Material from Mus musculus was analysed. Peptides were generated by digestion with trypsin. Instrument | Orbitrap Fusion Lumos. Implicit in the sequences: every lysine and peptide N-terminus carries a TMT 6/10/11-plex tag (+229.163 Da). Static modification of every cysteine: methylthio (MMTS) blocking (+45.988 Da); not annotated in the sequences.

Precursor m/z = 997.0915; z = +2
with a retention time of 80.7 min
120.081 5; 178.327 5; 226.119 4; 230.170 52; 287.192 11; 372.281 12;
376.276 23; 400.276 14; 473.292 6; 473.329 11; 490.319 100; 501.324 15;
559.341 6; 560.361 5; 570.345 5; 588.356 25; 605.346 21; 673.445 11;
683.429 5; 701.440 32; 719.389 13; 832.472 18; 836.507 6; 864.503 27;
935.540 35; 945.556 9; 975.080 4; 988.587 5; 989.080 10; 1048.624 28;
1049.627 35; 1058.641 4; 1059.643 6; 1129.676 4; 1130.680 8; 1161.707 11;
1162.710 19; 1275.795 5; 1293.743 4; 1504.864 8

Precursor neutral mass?
In daltons, 1992.168, from (m/z − 1.00728) × 2.

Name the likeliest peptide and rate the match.
GLTSLYALILNN[+0.9840]NK (firm)

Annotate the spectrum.
  230.170 tag ion
  287.192 b1+
  372.281 a2+
  376.276 y1+
  400.276 b2+
  473.292 y2-NH3+
  473.329 a3+
  490.319 y2+
  501.324 b3+
  560.361 a4+
  570.345 b4-H2O+
  588.356 b4+
  605.346 y3+
  673.445 a5+
  683.429 b5-H2O+
  701.440 b5+
  719.389 y4+
  832.472 y5+
  836.507 a6+
  864.503 b6+
  935.540 b7+
  945.556 y6+
  1048.624 b8+
  1049.627 b8+ iso1
  1058.641 y7+
  1129.676 y8+
  1161.707 b9+

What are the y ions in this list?
y1, y2, y3, y4, y5, y6, y7 and y8.